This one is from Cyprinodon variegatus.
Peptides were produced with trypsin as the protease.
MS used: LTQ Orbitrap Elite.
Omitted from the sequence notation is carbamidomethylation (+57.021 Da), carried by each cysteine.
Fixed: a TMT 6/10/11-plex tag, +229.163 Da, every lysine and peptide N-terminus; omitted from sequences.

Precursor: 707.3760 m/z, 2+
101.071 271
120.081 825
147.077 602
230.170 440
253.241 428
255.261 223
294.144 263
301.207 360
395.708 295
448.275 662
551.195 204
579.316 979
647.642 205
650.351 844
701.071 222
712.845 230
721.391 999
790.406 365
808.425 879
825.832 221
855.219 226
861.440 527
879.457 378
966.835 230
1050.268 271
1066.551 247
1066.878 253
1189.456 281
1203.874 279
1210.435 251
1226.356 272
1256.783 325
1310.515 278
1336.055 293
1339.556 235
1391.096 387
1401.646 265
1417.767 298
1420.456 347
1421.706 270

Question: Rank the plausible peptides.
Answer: AFMAASAQLFQ
Match confidence: 99%

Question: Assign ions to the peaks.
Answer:
m/z 101.071: imm Q
m/z 120.081: imm F
m/z 147.077: y1+
m/z 230.170: cleaved tag
m/z 294.144: y2+
m/z 301.207: b1+
m/z 448.275: b2+
m/z 579.316: b3+
m/z 650.351: b4+
m/z 721.391: b5+
m/z 790.406: b6-H2O+
m/z 808.425: b6+
m/z 861.440: b7-H2O+
m/z 879.457: b7+